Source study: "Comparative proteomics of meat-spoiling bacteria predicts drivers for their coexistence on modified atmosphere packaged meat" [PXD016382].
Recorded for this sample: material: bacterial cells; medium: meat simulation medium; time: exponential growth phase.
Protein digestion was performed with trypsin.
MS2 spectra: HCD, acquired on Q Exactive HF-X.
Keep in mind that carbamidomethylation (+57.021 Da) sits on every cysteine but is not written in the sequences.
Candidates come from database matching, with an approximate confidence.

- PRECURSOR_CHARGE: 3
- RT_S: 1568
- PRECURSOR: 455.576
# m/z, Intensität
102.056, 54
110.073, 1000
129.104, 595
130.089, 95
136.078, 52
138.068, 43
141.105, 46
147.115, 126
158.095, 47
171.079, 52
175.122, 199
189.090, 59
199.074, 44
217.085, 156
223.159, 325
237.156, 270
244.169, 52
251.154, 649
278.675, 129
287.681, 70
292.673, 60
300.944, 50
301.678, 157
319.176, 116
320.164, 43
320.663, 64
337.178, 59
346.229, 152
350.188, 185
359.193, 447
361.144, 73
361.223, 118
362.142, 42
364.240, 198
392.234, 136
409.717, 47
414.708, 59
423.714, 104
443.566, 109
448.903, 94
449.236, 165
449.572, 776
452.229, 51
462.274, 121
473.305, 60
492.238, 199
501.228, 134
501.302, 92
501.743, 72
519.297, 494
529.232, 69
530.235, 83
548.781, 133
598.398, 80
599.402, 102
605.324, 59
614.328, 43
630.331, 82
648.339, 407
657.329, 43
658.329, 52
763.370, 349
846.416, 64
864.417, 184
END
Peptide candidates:
- HILHTDEGTSVR (prob. 99%)
Elemental formula: C57H93N19O20
Calculated mass: 1363.6844 Da
Bond coverage: 10 of 11
Source protein: HTH cro/C1-type domain-containing protein (BTBSAS_10123, A0A1D2LX34)
Protein's organism: Brochothrix thermosphacta
Peak annotations: 175.12 y1; 361.22 y3; 462.27 y4; 519.30 y5; 648.34 y6; 763.37 y7; 864.42 y8; 614.33 y11 2+; 251.15 b2; 364.24 b3; 501.30 b4; 301.68 b5 2+; 359.19 b6 2+; 846.42 b7; 423.71 b7 2+; 452.23 b8 2+; 158.10 y1-NH3; 630.33 y6-H2O; 492.24 y9-H2O 2+; 548.78 y10-H2O 2+; 605.32 y11-H2O 2+; 346.23 b3-H2O; 292.67 b5-H2O 2+; 350.19 b6-H2O 2+; 414.71 b7-H2O 2+; 223.16 a2; 473.31 a4; 449.57 precursor-H2O 3+; 171.08 internal TS-H2O; 189.09 internal TS; 199.07 internal TD-H2O; 217.09 internal TD; 102.06 immonium E; 110.07 immonium H